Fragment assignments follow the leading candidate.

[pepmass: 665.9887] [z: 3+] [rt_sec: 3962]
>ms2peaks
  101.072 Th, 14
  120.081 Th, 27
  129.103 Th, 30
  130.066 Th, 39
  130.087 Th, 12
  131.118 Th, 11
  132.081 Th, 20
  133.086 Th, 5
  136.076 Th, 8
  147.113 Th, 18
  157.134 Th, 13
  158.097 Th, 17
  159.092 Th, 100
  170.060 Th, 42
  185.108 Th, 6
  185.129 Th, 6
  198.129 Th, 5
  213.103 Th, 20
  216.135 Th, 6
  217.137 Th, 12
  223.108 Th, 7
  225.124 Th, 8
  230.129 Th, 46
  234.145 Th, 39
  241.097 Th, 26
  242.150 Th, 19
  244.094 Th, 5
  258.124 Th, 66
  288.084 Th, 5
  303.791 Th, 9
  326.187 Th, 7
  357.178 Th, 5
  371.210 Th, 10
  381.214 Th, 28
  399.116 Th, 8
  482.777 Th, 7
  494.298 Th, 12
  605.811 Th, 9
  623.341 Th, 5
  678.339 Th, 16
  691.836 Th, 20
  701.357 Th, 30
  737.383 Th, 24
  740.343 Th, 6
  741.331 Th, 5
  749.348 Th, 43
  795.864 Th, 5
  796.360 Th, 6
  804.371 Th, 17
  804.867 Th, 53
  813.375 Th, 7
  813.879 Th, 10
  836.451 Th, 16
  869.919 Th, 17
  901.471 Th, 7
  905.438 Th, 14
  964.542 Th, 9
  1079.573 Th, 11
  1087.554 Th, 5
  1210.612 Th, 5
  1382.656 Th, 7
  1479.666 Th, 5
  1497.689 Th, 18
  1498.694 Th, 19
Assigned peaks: immonium Q at 101.072, immonium F at 120.081, y1-H2O at 129.103, y1-NH3 at 130.087, y1 at 147.113, int AL-CO at 157.134, immonium W at 159.092, int AL at 185.129, y2-H2O at 216.135, a2 at 230.129, y2 at 234.145, int LQ at 242.150, int QN(+0.98) at 244.094, b2 at 258.124, int N(+0.98)GD at 288.084, int LQN(+0.98) at 357.178, b3 at 371.210, y3 at 381.214, y8 2+ at 482.777, y4 at 494.298, y10 2+ at 605.811, y5 at 623.341, y12 2+ at 691.836, y6 at 737.383, y13-H2O 2+ at 740.343, y13 2+ at 749.348, y14-H2O 2+ at 804.371, y14-NH3 2+ at 804.867, y14 2+ at 813.375, y14 2+ 13C at 813.879, y7 at 836.451, y15 2+ at 869.919, y16 2+ at 905.438, y8 at 964.542, y9 at 1079.573, y10 at 1210.612, y12 at 1382.656, y13-H2O at 1479.666, y13 at 1497.689, y13 13C at 1498.694
Top hit: WALQN(+0.98)GDMDKVNELFSK
Estimated probability: 0.99
Modified residues: deamidation on N5
Explained intensity: 71%
Cleavages seen: 15 of 16
Protein match: Myotrophin-like (LOC116286781, A0A6P8GY91)
Residues: 7-23
Measured neutral mass: 1994.944 Da
Residues the ladder does not order: G6-D7

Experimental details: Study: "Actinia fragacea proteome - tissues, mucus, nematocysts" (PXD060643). The sample was obtained from Actinia fragacea. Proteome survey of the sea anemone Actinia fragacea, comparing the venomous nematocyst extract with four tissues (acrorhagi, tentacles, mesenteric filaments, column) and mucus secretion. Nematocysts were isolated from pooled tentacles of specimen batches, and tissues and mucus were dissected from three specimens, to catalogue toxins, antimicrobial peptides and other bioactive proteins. Proteolytic enzyme: trypsin. The fragmentation method was HCD, and the measurements were made on Q Exactive HF.